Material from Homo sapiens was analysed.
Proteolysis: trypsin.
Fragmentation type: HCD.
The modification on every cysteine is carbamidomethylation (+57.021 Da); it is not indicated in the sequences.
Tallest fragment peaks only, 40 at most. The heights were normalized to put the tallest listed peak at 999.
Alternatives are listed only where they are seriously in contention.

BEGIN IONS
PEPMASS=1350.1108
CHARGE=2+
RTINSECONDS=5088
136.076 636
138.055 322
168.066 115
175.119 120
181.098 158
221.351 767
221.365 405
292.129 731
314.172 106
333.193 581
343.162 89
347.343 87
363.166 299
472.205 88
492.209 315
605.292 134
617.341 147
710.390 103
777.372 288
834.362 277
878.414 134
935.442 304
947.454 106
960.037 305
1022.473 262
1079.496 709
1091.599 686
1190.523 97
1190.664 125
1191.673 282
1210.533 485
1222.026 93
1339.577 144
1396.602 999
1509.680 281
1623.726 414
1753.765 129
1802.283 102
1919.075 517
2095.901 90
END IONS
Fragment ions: {"y2": 333.193, "y5": 617.341, "y6": 777.372, "y7": 878.414, "y8": 935.442, "y9": 1022.473, "y10": 1079.496, "y11": 1210.533, "y12": 1339.577, "y13": 1396.602, "y14": 1509.680, "y15": 1623.726, "b2": 292.129, "b3": 363.166, "b4": 492.209, "b5": 605.292, "b7": 834.362, "b8": 947.454, "b10": 1190.523, "internal AEI": 314.172, "internal IND": 343.162, "internal EIND": 472.205, "imm(Y)": 136.076}
Candidate sequences:
* YQAEINDLENLGEMGSGTCGQVWK, probability 99%
Mods: only the fixed ones | Monoisotopic mass: 2698.2003 Da | Explained intensity: 63% | Backbone bonds with an ion: 18 of 23 | Species: Homo sapiens | Neutral mass: 2698.207 Da